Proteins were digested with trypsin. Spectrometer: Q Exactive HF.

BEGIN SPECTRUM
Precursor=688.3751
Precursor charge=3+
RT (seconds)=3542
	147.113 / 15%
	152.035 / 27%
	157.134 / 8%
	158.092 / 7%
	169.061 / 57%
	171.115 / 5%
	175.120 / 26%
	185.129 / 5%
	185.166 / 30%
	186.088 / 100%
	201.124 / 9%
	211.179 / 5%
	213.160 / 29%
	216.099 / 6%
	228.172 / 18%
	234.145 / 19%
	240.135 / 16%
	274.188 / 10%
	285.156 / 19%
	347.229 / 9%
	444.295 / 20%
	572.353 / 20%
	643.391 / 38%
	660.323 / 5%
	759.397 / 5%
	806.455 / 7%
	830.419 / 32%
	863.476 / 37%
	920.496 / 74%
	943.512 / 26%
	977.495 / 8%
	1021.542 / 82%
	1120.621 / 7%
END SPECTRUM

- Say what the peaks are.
  175.12 [y1 +R]; 274.19 [y2 +V]; 444.30 [y4 +GI]; 572.35 [y5 +Q]; 643.39 [y6 +A]; 806.46 [y7 +Y]; 863.48 [y8 +G]; 920.50 [y9 +G]; 1021.54 [y10 +T]; 1120.62 [y11 +V]; 660.32 [b6]; 759.40 [b7 +V]; 943.51 [b9 +AL]; 158.09 [y1-17]; 157.13 [internal-AL-28]; 171.12 [internal-VA]; 185.13 [internal-AL]; 185.17 [internal-LV-28]; 186.09 [internal-QG]; 201.12 [internal-TV]; 213.16 [internal-LV]; 216.10 [internal-TGG]

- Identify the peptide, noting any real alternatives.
  AEKETTVALVTGGYAQGIVR (99%)

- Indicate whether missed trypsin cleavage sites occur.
  The enzyme failed to cut after K3, giving a count of 1.